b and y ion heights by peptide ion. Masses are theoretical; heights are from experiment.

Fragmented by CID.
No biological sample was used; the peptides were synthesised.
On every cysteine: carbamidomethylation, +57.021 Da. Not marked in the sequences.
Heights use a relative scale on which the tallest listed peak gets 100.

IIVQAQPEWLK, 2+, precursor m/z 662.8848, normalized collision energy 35
(227.175,20) <b2>
(260.197,7) <y2>
(326.244,10) <b3>
(446.276,11) <y3>
(454.302,9) <b4>
(500.267,6) <y8 2+>
(525.340,26) <b5>
(549.801,98) <y9 2+>
(575.319,2) <y4>
(606.343,3) <y10 2+>
(653.398,49) <b6>
(672.372,100) <y5>
(750.451,1) <b7>
(800.430,43) <y6>
(871.467,69) <y7>
(879.493,5) <b8>
(999.526,44) <y8>
(1065.573,13) <b9>
(1098.594,55) <y9>
(1178.657,11) <b10>

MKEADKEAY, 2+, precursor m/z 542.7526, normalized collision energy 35
(182.081,15) <y1>
(253.118,9) <y2>
(260.143,26) <b2>
(382.161,3) <y3>
(389.185,22) <b3>
(416.697,2) <b7 2+>
(452.216,64) <b8 2+>
(460.222,10) <b4>
(477.232,39) <y8 2+>
(510.256,26) <y4>
(575.249,18) <b5>
(625.283,17) <y5>
(696.320,38) <y6>
(703.344,10) <b6>
(825.362,100) <y7>
(832.387,9) <b7>
(903.424,26) <b8>
(953.457,9) <y8>

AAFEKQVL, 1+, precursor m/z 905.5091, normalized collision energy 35
(290.150,1) <b3>
(419.193,10) <b4>
(487.324,4) <y4>
(547.287,10) <b5>
(616.366,4) <y5>
(675.346,39) <b6>
(763.435,5) <y6>
(774.414,100) <b7>